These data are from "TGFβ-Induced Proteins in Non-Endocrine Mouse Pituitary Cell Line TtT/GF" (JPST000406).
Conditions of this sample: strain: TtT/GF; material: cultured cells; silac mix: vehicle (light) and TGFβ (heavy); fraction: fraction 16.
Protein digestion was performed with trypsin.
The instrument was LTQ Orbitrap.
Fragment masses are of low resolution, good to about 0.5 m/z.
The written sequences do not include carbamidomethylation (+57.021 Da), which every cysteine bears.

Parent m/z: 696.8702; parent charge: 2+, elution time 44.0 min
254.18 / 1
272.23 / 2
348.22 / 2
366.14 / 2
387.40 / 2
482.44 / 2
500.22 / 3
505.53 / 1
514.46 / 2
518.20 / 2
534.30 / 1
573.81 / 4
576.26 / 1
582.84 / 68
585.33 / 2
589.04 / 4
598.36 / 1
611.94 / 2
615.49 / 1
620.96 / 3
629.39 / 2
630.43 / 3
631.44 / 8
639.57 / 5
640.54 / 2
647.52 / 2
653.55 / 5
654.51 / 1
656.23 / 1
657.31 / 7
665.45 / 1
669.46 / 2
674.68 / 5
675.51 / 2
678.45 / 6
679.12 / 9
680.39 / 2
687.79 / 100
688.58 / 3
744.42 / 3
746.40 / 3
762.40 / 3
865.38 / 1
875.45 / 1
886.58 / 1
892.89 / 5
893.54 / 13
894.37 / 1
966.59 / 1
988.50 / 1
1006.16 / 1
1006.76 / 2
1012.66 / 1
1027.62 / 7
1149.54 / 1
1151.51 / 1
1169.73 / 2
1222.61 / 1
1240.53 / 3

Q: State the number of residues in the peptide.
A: Number of residues: 11.

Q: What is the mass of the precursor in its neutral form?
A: 1391.726 Da, obtained as 2 × (m/z − 1.00728).

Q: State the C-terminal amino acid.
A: Lysine [K].

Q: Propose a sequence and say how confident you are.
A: LDHK(+6)FDLMYAK(+6) [99%]

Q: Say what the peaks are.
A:
348.22: b3-H2O
482.44: b4-H2O
582.84: y9²⁺
629.39: b5-H2O
630.43: b5-NH3
631.44: y5
687.79: precursor-H2O²⁺
744.42: b6-H2O
746.40: y6
762.40: b6
893.54: y7
894.37: y7 isotope
1006.76: b8
1027.62: y8
1169.73: b9
1240.53: b10

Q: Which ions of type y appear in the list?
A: y5, y6, y7, y8 and y9.

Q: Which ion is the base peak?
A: Peak m/z 687.79 -> precursor-H2O²⁺: the whole peptide after loss of water.